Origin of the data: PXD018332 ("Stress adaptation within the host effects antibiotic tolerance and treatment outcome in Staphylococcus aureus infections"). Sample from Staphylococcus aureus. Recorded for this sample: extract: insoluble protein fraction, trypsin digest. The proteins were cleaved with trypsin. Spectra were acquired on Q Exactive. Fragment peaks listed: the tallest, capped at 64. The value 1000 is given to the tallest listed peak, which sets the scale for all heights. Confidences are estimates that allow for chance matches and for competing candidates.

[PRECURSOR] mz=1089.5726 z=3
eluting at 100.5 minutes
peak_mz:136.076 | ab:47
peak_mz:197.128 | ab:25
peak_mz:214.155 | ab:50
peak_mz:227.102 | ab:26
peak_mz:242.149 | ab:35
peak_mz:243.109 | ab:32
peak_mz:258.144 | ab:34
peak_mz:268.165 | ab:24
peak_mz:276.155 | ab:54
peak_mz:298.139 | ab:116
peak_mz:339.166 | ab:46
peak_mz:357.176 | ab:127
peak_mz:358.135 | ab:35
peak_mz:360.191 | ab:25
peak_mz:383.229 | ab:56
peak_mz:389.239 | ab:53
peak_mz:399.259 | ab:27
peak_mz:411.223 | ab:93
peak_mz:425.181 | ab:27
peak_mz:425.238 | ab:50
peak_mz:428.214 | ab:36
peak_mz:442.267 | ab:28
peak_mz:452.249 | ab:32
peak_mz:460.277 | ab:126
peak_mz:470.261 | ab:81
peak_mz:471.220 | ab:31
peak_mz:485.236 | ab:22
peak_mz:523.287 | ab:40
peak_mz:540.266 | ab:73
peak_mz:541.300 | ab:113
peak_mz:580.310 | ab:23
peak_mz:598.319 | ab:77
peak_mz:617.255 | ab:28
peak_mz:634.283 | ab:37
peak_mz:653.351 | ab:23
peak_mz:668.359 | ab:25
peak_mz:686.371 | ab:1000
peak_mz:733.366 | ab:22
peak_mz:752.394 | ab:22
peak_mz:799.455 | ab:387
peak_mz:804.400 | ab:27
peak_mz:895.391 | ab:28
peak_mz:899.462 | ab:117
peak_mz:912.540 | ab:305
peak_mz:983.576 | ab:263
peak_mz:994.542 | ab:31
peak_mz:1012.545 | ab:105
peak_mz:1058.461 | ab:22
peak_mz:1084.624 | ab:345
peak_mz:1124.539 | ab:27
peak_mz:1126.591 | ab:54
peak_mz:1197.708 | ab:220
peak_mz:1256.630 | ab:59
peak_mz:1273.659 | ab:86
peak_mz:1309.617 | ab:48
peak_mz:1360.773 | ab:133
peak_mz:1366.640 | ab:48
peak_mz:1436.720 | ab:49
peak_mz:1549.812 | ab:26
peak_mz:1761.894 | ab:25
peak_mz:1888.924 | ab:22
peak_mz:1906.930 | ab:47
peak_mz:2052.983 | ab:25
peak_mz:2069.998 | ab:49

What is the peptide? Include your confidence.
QIDIAGPGFINFYLDNQYLTAIIPEAIEK 99%

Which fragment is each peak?
136.08 Y immonium, 214.16 a2, 227.10 int. PE, 242.15 b2, 243.11 int. NQ, 258.14 y2-H2O, 276.16 y2, 298.14 int. PEA, 339.17 b3-H2O, 357.18 b3, 358.14 int. DNQ, 389.24 y3, 399.26 int. LTAI, 411.22 int. IPEA, 425.18 int. NFY, 442.27 y4-H2O, 452.25 b4-H2O, 460.28 y4, 470.26 b4, 471.22 int. LDNQ, 523.29 b5-H2O, 540.27 int. PEAIE, 541.30 b5, 580.31 b6-H2O, 598.32 b6, 668.36 y6-H2O, 686.37 y6, 752.39 b8, 799.46 y7, 899.46 b9, 912.54 y8, 983.58 y9, 994.54 b10-H2O, 1012.55 b10, 1084.62 y10, 1126.59 b11, 1197.71 y11, 1256.63 b12-NH3, 1273.66 b12, 1360.77 y12, 1436.72 b13, 1549.81 b14, 1888.92 b17-H2O, 1906.93 b17, 2052.98 b18-NH3, 2070.00 b18

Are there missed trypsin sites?
No, none.

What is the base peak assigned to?
The signal at m/z 686.371 corresponds to y6, namely the last 6 residues (PEAIEK), charge 1+.

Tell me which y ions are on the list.
y2, y3, y4, y6, y7, y8, y9, y10, y11 and y12.